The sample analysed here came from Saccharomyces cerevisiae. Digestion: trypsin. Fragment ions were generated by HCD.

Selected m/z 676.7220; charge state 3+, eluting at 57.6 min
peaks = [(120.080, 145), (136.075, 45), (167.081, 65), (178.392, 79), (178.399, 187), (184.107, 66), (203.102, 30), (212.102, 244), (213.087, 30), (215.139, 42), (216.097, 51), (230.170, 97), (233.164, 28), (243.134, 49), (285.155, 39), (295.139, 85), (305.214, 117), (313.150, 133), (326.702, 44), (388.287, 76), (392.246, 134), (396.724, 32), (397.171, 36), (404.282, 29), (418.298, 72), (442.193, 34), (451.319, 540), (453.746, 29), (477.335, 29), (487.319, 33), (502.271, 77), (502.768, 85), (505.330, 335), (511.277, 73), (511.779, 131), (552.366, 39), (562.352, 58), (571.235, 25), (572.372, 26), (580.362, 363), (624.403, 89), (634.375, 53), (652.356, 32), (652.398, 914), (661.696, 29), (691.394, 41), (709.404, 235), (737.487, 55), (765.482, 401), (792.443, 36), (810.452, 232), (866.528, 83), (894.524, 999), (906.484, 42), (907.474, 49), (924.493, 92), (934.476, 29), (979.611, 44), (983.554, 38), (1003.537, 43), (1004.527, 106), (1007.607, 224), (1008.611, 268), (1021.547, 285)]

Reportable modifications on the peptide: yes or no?
Yes, specifically a TMTpro tag on the N-terminus and a TMTpro tag on K12.

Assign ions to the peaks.
451.319: y1
580.362: y2
709.404: y3
810.452: y4
924.493: y5
1021.547: y6
511.277: y6++
392.246: b1
505.330: b2
652.398: b3
765.482: b4
894.524: b5
1007.607: b6
562.352: y2-H2O
691.394: y3-H2O
792.443: y4-H2O
396.724: y4-H2O++
906.484: y5-H2O
907.474: y5-NH3
453.746: y5-H2O++
1003.537: y6-H2O
1004.527: y6-NH3
502.271: y6-H2O++
502.768: y6-NH3++
487.319: b2-H2O
477.335: a2
624.403: a3
737.487: a4
866.528: a5
979.611: a6
184.107: int PN-CO
212.102: int PN
215.139: int IE-CO
216.097: int NT
243.134: int IE
295.139: int PNT-H2O
313.150: int PNT
442.193: int PNTE
571.235: int PNTEE
120.080: imm. F
305.214: intact tag
1008.611: b6 M+1

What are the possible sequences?
[TMTpro]-SLFIELPNTEEK[TMTpro], probability 99%

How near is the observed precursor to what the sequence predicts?
The theoretical value, m/z 676.7218, yields a relative error of +0.3 ppm.